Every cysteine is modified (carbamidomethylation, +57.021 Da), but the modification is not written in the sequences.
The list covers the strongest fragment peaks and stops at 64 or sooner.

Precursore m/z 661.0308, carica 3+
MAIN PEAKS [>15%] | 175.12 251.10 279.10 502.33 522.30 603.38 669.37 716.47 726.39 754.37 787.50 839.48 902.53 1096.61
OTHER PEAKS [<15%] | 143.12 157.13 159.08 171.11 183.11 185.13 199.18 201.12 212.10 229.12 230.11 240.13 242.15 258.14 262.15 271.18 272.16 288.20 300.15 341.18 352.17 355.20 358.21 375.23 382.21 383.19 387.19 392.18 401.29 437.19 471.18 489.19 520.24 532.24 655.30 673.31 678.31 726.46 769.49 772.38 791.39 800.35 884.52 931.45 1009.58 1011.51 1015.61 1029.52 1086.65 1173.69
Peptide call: LATGGTGDVLSGLIGFFLSR
Probability: 99%
Mods: none
Elemental formula: C90H145N23O27
Theoretical neutral mass: 1980.0680 Da
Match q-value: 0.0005
From protein: Bifunctional NAD(P)H-hydrate repair enzyme (nnrE, B5Y8E3)
Species: Coprothermobacter proteolyticus
Precursor neutral mass: 1980.071 Da
Residues whose order the peaks leave open: L1-A2, T3-D8
Labelled peaks:
157.13  a2
175.12  y1
185.13  b2
212.10  internal ATG-H2O
230.11  internal ATG
240.13  internal LSG-H2O
258.14  internal LSG
262.15  y2
352.17  internal GFF
358.21  y3-NH3
375.23  y3
382.21  b5-H2O
522.30  y4
655.30  b8-H2O
669.37  y5
673.31  b8
726.39  y6
754.37  b9-H2O
772.38  b9
839.48  y7
1009.58  y9
1011.51  b12-H2O
1029.52  b12
1096.61  y10

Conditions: Conditions of this sample: organism: SEM1b microbial consortium (Ruminiclostridium thermocellum, Coprothermobacter proteolyticus, Methanothermobacter thermautotrophicus and others); material: cells from culture; medium: spruce cellulose medium; time: 18 h. Protease for the digest: trypsin. Spectra were acquired by HCD fragmentation; the instrument was Q Exactive.